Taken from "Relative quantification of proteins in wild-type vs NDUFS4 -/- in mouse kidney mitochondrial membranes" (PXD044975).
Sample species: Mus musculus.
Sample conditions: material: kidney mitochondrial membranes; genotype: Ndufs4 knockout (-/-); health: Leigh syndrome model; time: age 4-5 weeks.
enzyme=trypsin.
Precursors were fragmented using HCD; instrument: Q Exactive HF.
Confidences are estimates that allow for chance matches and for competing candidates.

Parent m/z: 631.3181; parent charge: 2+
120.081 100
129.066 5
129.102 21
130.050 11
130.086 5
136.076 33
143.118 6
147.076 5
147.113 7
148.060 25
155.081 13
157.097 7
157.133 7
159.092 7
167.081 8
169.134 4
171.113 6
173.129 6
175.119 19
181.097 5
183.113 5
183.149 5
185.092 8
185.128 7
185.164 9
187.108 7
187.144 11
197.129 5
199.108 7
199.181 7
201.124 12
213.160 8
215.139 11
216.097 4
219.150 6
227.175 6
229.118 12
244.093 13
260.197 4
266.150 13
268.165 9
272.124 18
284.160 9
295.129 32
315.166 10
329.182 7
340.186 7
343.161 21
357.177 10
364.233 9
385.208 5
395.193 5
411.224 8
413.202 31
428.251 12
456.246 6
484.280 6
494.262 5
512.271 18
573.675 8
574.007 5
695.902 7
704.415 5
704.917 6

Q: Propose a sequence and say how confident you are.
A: VGDAIPSVEVFE
ID confidence: near certain, 99%
Alternatives: none in contention

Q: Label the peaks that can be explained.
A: 148.060 is y1, 295.129 is y2, 157.097 is b2, 272.124 is b3, 343.161 is b4, 456.246 is b5, 130.050 is y1-H2O, 129.102 is a2, 315.166 is a4, 428.251 is a5, 244.093 is int GDA, 266.150 is int PSV-H2O, 284.160 is int PSV, 357.177 is int GDAI, 413.202 is int PSVE, 512.271 is int PSVEV, 120.081 is imm F

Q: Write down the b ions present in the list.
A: b2, b3, b4 and b5.